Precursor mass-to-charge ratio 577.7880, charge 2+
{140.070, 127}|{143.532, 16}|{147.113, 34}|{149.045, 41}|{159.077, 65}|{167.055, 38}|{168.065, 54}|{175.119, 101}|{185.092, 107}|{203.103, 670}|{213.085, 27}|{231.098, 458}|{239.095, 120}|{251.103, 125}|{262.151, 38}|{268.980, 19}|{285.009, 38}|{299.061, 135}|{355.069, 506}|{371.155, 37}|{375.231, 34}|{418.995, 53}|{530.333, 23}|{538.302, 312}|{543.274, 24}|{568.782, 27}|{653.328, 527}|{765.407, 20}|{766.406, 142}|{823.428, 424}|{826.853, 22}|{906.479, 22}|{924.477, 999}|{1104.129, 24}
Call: TETGIDYLSR - 99%
Molecular formula: C49H79N13O19
Matched intensity: 72%
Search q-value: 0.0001
Matched peaks:
{140.070, 127} = unassigned|{143.532, 16} = unassigned|{147.113, 34} = unassigned|{149.045, 41} = unassigned|{159.077, 65} = int. TG|{167.055, 38} = unassigned|{168.065, 54} = unassigned|{175.119, 101} = y(1)|{185.092, 107} = unassigned|{203.103, 670} = a(2)|{213.085, 27} = b(2)-H2O|{231.098, 458} = b(2)|{239.095, 120} = unassigned|{251.103, 125} = unassigned|{262.151, 38} = y(2)|{268.980, 19} = unassigned|{285.009, 38} = unassigned|{299.061, 135} = unassigned|{355.069, 506} = unassigned|{371.155, 37} = b(4)-H2O|{375.231, 34} = y(3)|{418.995, 53} = unassigned|{530.333, 23} = unassigned|{538.302, 312} = y(4)|{543.274, 24} = unassigned|{568.782, 27} = parent-H2O++|{653.328, 527} = y(5)|{765.407, 20} = unassigned|{766.406, 142} = y(6)|{823.428, 424} = y(7)|{826.853, 22} = unassigned|{906.479, 22} = y(8)-H2O|{924.477, 999} = y(8)|{1104.129, 24} = unassigned

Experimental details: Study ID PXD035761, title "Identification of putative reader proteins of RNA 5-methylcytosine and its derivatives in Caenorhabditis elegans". The sample was taken from Caenorhabditis elegans. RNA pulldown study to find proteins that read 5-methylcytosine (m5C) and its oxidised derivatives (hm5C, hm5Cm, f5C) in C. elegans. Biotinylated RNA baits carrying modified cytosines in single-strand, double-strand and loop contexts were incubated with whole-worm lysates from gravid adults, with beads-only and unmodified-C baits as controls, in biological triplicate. Experimental condition: material: whole worm lysate, RNA bait pulldown; time: gravid adult; medium: NGM plates with E. coli HB101. Digestion enzyme: trypsin. Instrument = Q Exactive. The peak lists were processed by MaxQuant, which moves fragments of known charge to their 1+ m/z.